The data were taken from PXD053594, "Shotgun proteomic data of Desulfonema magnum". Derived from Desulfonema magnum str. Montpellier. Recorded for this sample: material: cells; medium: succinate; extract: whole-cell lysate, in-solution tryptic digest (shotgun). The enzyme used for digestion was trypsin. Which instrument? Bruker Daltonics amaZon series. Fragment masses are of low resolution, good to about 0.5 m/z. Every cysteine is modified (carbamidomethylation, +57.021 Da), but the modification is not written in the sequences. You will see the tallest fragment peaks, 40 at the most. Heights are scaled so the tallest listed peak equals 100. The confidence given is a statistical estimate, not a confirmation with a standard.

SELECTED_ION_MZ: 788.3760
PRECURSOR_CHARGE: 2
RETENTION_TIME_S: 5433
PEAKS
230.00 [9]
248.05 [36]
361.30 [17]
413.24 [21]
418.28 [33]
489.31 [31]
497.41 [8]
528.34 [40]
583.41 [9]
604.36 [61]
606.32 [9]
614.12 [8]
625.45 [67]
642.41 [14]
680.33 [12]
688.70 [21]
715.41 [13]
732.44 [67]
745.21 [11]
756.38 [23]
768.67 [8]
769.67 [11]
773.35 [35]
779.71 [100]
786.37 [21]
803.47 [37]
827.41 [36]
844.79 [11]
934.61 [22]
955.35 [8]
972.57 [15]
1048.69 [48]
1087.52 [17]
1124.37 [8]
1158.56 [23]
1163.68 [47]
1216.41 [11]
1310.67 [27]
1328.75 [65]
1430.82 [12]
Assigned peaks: 248.05 [y2], 361.30 [y3], 418.28 [y4], 489.31 [y5], 604.36 [y6], 732.44 [y7], 803.47 [y8], 934.61 [y9], 1048.69 [y10], 1163.68 [y11], 688.70 [y13++], 413.24 [b4], 528.34 [b5], 642.41 [b6], 773.35 [b7], 972.57 [b9], 1087.52 [b10], 1158.56 [b11], 1328.75 [b13], 715.41 [y7-NH3], 786.37 [y8-NH3], 756.38 [b7-NH3], 827.41 [b8-NH3], 1310.67 [b13-H2O], 779.71 [p-H2O++]
Proposed sequence: AELVDNMAQDAGITK (prob. 0.99)
Mods: none
Monoisotopic mass: 1574.7610 Da
Precursor mass error: -15.0 ppm
Backbone bonds with an ion: 11 of 14
Taxon: Desulfonema magnum
Precursor neutral mass: 1574.737 Da
Residues the ladder does not order: A1-E2, L3-V4, T14-K15